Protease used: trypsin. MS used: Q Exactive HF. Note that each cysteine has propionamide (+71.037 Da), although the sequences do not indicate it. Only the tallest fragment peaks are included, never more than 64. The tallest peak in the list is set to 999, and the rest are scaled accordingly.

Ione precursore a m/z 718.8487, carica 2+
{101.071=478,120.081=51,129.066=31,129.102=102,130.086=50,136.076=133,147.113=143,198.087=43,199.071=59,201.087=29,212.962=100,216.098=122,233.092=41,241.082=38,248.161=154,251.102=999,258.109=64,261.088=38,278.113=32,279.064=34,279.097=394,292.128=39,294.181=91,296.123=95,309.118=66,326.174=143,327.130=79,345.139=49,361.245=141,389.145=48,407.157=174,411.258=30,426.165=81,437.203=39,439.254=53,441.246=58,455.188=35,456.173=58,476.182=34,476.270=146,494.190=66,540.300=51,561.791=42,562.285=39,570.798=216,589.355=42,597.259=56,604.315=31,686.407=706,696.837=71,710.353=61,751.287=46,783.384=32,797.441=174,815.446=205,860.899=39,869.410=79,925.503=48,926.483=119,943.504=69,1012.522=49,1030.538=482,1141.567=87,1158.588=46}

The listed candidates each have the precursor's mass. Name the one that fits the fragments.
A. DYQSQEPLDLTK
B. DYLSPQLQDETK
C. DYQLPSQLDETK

DYQSQEPLDLTK (A). Ion types: b and y; matched: 14 for A, 4 for B and 6 for C.

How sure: 99%
Identified fragments: imm Q (101.071) | y1-H2O (129.102) | y1-NH3 (130.086) | imm Y (136.076) | y1 (147.113) | internal QS-H2O (198.087) | internal QS (216.098) | y2 (248.161) | a2 (251.102) | internal QE (258.109) | b2-H2O (261.088) | b2 (279.097) | internal YQ (292.128) | internal SQE-H2O (327.130) | internal SQE (345.139) | y3 (361.245) | b3-H2O (389.145) | b3 (407.157) | internal PLDL (439.254) | b4-H2O (476.182) | y4 (476.270) | b4 (494.190) | internal PLDLT (540.300) | y10-H2O²⁺ (570.798) | y5 (589.355) | y6 (686.407) | b6 (751.287) | y7-H2O (797.441) | y7 (815.446) | y8-H2O (925.503) | y8-NH3 (926.483) | y8 (943.504) | y9-H2O (1012.522) | y9 (1030.538) | y10-NH3 (1141.567) | y10 (1158.588)